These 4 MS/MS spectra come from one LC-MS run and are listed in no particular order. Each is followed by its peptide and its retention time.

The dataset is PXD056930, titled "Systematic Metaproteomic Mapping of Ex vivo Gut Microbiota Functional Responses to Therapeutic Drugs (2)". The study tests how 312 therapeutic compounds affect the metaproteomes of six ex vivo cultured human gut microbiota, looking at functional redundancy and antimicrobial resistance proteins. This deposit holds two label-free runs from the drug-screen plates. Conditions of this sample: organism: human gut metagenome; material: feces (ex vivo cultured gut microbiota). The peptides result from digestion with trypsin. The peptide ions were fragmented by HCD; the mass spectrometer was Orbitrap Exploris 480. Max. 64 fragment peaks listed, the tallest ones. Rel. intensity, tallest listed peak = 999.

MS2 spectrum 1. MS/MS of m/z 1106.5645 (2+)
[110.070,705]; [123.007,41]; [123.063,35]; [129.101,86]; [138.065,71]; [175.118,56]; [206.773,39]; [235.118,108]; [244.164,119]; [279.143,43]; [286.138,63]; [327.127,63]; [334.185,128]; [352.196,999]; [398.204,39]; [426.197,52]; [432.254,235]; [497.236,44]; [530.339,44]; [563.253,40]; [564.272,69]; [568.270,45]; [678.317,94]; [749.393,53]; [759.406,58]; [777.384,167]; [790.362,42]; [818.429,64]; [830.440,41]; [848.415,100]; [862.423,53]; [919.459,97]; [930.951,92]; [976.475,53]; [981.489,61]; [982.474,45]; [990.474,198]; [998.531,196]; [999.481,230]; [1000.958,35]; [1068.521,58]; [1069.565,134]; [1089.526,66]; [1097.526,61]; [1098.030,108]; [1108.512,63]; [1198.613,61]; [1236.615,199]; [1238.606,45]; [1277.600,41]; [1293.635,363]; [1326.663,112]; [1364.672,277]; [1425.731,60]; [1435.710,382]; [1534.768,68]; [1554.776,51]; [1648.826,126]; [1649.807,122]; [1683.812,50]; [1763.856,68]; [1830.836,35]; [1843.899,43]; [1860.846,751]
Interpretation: TLHPDNVAAGPASYGLTDSLGR
Est. probability: 90%
Other possibilities: none found
Fragment matches: {"immonium H": 110.07, "y1": 175.12, "int. HP": 235.12, "int. PDN": 327.13, "b3-H2O": 334.19, "b3": 352.20, "int. PDNV": 426.20, "y4": 432.25, "int. PDNVA": 497.24, "b5": 564.27, "int. PDNVAA": 568.27, "b6": 678.32, "a7": 749.39, "b7": 777.38, "y8": 818.43, "b8": 848.42, "b9": 919.46, "y19++": 930.95, "b10": 976.48, "y9": 981.49, "b20-NH3++": 982.47, "y20-H2O++": 990.47, "y20++": 999.48, "y10": 1068.52, "parent-NH3++": 1098.03, "y12": 1236.62, "y13": 1293.64, "y14": 1364.67, "y15": 1435.71, "y16": 1534.77, "y17": 1648.83, "y18": 1763.86}
tR = 34.5 min

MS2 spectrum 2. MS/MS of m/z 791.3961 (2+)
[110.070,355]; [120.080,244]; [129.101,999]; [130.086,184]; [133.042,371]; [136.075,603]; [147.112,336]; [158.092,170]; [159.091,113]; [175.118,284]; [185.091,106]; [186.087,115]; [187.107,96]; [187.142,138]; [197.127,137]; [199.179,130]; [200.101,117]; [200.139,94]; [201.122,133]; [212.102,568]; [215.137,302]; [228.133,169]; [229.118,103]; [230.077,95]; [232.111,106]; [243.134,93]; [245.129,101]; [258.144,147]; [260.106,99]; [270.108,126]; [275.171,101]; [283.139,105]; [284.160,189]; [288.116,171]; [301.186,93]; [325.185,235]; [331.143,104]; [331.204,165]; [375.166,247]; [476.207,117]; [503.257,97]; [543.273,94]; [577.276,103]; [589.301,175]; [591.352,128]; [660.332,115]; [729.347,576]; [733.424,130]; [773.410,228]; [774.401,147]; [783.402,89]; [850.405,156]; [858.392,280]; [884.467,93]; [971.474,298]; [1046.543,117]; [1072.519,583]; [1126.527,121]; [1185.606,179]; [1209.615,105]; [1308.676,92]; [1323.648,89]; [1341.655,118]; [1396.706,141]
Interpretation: NAPNITLEPEGDGVR
Est. probability: 99%
Other possibilities: none found
Fragment matches: {"a2": 158.09, "y1": 175.12, "b2": 186.09, "int. GDG": 230.08, "b3": 283.14, "int. PNI": 325.19, "y3": 331.20, "y5": 503.26, "y7": 729.35, "y8": 858.39, "y9": 971.47, "y10": 1072.52, "y11": 1185.61, "y13": 1396.71}
tR = 28.8 min

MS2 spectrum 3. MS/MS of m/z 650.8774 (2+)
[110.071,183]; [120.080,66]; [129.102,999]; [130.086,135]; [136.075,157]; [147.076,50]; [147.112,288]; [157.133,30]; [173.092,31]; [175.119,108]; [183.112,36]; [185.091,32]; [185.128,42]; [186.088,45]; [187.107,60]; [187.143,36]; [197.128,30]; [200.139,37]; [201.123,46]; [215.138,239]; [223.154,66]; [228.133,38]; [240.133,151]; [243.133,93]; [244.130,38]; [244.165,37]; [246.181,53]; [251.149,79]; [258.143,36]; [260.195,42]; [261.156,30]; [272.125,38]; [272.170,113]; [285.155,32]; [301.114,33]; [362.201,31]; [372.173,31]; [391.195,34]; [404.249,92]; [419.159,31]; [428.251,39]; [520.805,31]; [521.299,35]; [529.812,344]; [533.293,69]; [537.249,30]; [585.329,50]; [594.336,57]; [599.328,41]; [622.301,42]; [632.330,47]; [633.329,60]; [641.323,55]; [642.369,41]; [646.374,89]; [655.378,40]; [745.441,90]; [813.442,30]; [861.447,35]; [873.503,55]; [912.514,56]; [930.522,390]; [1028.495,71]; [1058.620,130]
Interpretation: LEKGQVLEGTVK
Est. probability: 99%
Other possibilities: none found
Fragment matches: {"y1-H2O": 129.10, "y1-NH3": 130.09, "y1": 147.11, "int. TV-H2O": 183.11, "int. GQ": 186.09, "int. QV-CO": 200.14, "int. TV": 201.12, "a2": 215.14, "int. QV": 228.13, "int. EK-H2O": 240.13, "b2": 243.13, "y2": 246.18, "int. EK": 258.14, "int. GQV": 285.16, "y4": 404.25, "b4": 428.25, "y10-H2O++": 520.81, "y10-NH3++": 521.30, "y10++": 529.81, "y5": 533.29, "y11-H2O++": 585.33, "y11++": 594.34, "parent-NH3++": 642.37, "y6": 646.37, "b6": 655.38, "y7": 745.44, "y8": 873.50, "y9-H2O": 912.51, "y9": 930.52, "y10": 1058.62}
tR = 18.3 min

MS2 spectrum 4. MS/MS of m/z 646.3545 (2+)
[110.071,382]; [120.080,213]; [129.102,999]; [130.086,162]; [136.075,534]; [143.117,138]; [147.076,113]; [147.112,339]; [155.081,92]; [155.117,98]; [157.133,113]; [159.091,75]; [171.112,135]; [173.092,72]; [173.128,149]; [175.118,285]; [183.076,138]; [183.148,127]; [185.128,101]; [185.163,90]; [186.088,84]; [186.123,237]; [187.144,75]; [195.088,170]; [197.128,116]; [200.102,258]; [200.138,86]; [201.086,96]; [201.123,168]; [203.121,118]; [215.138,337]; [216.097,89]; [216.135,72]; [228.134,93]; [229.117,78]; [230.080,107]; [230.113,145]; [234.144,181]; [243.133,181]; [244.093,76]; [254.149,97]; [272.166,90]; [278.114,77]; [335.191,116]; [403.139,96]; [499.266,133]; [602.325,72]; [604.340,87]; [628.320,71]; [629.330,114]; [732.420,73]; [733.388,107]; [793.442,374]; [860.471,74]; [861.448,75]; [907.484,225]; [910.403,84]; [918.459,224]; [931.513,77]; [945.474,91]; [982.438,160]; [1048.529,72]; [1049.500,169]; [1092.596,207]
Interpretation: AQGKNPFTLTSK
Est. probability: 99%
Other possibilities: none found
Fragment matches: {"immonium F": 120.08, "y1-H2O": 129.10, "y1-NH3": 130.09, "y1": 147.11, "b2-NH3": 183.08, "b2": 200.10, "y2-H2O": 216.14, "y2": 234.14, "y3": 335.19, "y11-NH3++": 602.33, "y7": 793.44, "y8": 907.48, "y10": 1092.60}
tR = 22.9 min